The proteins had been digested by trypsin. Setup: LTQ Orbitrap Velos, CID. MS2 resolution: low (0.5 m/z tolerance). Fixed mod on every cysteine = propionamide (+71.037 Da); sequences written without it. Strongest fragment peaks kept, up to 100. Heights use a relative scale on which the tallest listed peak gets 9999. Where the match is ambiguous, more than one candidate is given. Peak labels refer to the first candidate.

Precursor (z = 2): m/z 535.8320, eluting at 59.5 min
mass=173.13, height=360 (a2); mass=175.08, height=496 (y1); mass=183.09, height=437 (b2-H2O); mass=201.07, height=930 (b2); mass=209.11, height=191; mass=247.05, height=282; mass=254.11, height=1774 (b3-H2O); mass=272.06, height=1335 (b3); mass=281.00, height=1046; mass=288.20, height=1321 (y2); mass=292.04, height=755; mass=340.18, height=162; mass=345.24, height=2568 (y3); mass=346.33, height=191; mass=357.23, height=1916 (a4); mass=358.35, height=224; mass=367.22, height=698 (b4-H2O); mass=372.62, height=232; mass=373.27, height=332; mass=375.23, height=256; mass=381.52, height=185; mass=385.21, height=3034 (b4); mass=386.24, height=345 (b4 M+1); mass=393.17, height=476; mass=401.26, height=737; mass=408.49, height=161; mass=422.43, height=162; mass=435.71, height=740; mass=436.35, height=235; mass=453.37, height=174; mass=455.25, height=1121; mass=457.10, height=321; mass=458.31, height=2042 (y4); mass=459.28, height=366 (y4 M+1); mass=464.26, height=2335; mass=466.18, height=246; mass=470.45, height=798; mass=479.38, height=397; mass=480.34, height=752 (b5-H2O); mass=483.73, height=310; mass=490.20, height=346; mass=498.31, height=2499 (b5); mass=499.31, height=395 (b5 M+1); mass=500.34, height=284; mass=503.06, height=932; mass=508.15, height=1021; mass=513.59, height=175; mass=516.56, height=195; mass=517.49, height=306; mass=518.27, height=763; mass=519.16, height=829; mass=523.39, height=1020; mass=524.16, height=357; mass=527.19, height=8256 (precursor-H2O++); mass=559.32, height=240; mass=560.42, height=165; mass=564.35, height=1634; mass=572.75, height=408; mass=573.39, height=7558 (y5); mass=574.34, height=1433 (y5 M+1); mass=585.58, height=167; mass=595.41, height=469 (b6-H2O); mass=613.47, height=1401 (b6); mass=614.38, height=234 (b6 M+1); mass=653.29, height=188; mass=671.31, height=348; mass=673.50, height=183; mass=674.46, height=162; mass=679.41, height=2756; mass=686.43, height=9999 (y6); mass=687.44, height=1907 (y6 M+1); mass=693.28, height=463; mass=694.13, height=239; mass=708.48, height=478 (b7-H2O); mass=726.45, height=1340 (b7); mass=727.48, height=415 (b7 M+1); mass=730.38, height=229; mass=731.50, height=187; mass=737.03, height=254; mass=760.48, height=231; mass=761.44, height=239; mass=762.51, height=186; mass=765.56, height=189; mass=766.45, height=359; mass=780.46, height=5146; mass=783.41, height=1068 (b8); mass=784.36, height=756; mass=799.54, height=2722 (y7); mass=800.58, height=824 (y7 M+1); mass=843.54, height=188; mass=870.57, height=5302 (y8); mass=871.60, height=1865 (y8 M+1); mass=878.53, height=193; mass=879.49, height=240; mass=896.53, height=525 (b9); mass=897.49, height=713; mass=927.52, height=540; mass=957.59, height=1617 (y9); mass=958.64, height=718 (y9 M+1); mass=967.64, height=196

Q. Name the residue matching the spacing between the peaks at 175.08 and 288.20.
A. Gap 113.12: leucine or isoleucine (L/I), residue mass 113.08.

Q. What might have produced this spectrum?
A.
1. ISALLDIGLR [99%]